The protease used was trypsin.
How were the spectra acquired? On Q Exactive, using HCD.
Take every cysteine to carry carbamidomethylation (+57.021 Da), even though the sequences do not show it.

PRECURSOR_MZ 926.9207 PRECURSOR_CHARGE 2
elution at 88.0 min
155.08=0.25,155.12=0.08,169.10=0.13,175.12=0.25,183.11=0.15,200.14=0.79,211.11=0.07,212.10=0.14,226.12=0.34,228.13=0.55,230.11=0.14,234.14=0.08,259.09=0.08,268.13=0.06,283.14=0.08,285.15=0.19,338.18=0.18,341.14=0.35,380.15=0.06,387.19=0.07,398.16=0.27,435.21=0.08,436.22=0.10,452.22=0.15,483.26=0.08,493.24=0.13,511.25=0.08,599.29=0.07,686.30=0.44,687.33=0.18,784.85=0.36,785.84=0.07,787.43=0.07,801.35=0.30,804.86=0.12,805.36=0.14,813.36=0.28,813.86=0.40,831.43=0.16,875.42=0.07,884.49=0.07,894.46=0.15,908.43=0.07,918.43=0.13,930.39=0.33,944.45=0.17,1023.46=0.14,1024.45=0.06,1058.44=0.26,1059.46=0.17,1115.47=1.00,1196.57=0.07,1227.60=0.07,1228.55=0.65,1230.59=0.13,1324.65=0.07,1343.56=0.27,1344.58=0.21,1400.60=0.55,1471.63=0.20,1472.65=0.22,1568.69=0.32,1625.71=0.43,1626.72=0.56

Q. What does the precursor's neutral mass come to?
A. That works out to 1851.827 Da: (m/z − 1.00728) × 2.

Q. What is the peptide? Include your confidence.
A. NIGPAGDLGQEDSFNYR (confidence 0.90)

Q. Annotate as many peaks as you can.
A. 1115.47: y9, 200.14: a2, 1228.55: y10, 1626.72: y15 M+1, 1400.60: y12, 228.13: b2, 1625.71: y15, 813.86: y15(2+) M+1, 784.85: y14(2+), 341.14: internal PAGD, 226.12: internal GPA, 930.39: y7, 1568.69: y14, 801.35: y6, 813.36: y15(2+), 1058.44: y8, 155.08: internal GP, 175.12: y1, 1472.65: y13 M+1, 1471.63: y13, 285.15: b3, 338.18: y2, 452.22: y3, 169.10: internal PA, 493.24: b6-NH3, 283.14: internal GPAG, 511.25: internal PAGDLG, 599.29: y4, 211.11: b2-NH3, 268.13: b3-NH3